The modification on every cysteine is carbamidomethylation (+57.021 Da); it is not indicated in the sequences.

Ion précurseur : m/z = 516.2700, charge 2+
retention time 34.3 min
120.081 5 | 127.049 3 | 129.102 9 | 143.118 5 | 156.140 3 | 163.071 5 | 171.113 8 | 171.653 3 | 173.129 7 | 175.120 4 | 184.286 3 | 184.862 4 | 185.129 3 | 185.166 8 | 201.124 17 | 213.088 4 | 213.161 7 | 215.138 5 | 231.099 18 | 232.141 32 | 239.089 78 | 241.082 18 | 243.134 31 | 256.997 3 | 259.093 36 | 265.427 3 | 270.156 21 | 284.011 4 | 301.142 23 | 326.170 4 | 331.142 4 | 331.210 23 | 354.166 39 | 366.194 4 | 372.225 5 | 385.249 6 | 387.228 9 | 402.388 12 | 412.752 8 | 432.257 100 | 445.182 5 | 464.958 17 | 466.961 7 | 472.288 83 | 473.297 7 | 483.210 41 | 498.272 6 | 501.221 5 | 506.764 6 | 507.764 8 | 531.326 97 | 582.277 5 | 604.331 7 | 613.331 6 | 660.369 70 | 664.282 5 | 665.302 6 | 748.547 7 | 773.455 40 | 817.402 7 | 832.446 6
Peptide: EELQ(deam)VTVGR, 99%
PTMs: deamidation on Q4; Mass error: -3.9 ppm; Matched intensity: 59%; Bond coverage: 7 of 8; Protein: Keratin, type II cytoskeletal 2 epidermal (KRT2, P35908); Organism: Homo sapiens; Order not shown by the fragments: none
Ions assigned:
* 173.129 = int VT-CO
* 175.120 = y1
* 201.124 = int VT
* 215.138 = int EL-CO
* 231.099 = a2
* 232.141 = y2
* 241.082 = b2-H2O
* 243.134 = int EL
* 259.093 = b2
* 331.210 = y3
* 354.166 = b3-H2O
* 387.228 = y7 2+
* 432.257 = y4
* 483.210 = b4-H2O
* 501.221 = b4
* 507.764 = precursor-NH3 2+
* 531.326 = y5
* 582.277 = b5-H2O
* 660.369 = y6
* 773.455 = y7

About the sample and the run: The sample material stems from Homo sapiens. How were the ions fragmented? By HCD.